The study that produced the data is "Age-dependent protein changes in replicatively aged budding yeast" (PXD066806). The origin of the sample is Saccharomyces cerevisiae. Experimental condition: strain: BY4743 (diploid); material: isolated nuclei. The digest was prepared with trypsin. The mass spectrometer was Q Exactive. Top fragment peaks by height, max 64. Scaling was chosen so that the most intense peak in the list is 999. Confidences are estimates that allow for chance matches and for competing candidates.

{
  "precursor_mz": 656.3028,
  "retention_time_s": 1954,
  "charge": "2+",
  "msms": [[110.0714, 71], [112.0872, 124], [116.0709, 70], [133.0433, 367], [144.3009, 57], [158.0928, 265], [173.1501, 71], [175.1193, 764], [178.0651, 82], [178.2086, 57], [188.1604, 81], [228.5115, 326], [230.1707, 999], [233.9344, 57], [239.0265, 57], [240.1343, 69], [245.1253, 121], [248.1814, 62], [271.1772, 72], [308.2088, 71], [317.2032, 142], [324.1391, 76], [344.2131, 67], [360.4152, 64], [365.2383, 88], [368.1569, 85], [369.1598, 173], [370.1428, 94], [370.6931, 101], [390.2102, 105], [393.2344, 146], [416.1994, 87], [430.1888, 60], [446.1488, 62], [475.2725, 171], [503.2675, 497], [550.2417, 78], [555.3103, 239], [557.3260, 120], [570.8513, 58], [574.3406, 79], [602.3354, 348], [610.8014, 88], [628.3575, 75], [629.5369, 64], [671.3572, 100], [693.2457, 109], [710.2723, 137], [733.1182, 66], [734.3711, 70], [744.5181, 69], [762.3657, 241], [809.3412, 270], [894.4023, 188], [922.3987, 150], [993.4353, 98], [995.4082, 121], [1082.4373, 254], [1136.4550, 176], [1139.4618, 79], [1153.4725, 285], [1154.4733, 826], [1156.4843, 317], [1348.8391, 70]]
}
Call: [TMT6plex]-SGEVC[Carbamidomethyl]C[Carbamidomethyl]AGSR (confidence 0.99)
Modifications: a TMT 6/10/11-plex tag on the N-terminus, carbamidomethylation on C5 and carbamidomethylation on C6 | Formula: C47[13C]4H87N16[15N]O19S2 | Calculated mass: 1310.5910 Da | Matched intensity: 51% | Backbone bonds with an ion: 7 of 9 | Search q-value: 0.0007 | Observed mass: 1310.591 Da | Residues the ladder does not order: G2-E3, G8-S9
Fragment assignments: R-NH3 immonium 112.09; C(cam) immonium 133.04; y1-NH3 158.09; y1 175.12; tag ion 230.17; y2-NH3 245.13; b1 317.20; y4 390.21; a3 475.27; b3 503.27; y5 550.24; a4 574.34; b4 602.34; y6-NH3 693.25; y6 710.27; a5 734.37; b5 762.37; y7 809.34; a6 894.40; b6 922.40; b7 993.44; y9 995.41